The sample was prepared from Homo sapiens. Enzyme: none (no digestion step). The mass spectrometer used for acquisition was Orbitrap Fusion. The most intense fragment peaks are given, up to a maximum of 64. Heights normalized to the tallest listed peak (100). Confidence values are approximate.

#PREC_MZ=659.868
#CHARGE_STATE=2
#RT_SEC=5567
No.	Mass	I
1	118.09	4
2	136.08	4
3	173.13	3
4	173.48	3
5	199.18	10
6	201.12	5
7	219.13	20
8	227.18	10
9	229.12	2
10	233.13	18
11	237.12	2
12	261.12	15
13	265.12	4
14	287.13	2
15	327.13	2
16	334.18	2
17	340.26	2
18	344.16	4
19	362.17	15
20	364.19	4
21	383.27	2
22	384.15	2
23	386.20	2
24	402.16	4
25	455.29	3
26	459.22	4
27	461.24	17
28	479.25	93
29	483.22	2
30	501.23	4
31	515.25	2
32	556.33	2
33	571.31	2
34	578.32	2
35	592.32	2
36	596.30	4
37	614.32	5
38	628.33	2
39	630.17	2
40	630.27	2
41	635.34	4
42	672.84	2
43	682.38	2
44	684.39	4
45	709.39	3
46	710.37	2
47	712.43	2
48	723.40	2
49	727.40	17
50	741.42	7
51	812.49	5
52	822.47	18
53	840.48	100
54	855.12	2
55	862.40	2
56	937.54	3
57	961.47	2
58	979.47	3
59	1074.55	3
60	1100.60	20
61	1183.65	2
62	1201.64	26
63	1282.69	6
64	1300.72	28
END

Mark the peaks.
[(118.09, "y(1)"), (219.13, "y(2)"), (479.25, "y(4)"), (578.32, "y(5)"), (635.34, "y(6)"), (979.47, "y(9)"), (227.18, "b(2)"), (340.26, "b(3)"), (455.29, "b(4)"), (556.33, "b(5)"), (684.39, "b(6)"), (741.42, "b(7)"), (840.48, "b(8)"), (937.54, "b(9)"), (1100.60, "b(10)"), (1201.64, "b(11)"), (201.12, "y(2)-H2O"), (364.19, "y(3)-H2O"), (461.24, "y(4)-H2O"), (961.47, "y(9)-H2O"), (1074.55, "y(10)-H2O"), (723.40, "b(7)-H2O"), (822.47, "b(8)-H2O"), (1183.65, "b(11)-H2O"), (199.18, "a(2)"), (812.49, "a(8)"), (229.12, "int ID"), (233.13, "int PY-CO"), (237.12, "int YT-CO"), (261.12, "int PY"), (265.12, "int YT"), (287.13, "int TQG"), (344.16, "int PYT-H2O"), (362.17, "int PYT"), (386.20, "int TQGV"), (402.16, "int DTQG"), (136.08, "imm Y")]

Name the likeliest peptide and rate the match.
LLIDTQGVPYTV (99%)

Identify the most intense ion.
At m/z 840.48: b(8), corresponding to the first 8 residues (LLIDTQGV), charge 1+.

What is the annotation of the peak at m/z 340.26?
The ion b(3) accounts for m/z 340.26: the first 3 residues (LLI), charge 1+.

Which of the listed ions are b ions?
b2, b3, b4, b5, b6, b7, b8, b9, b10 and b11.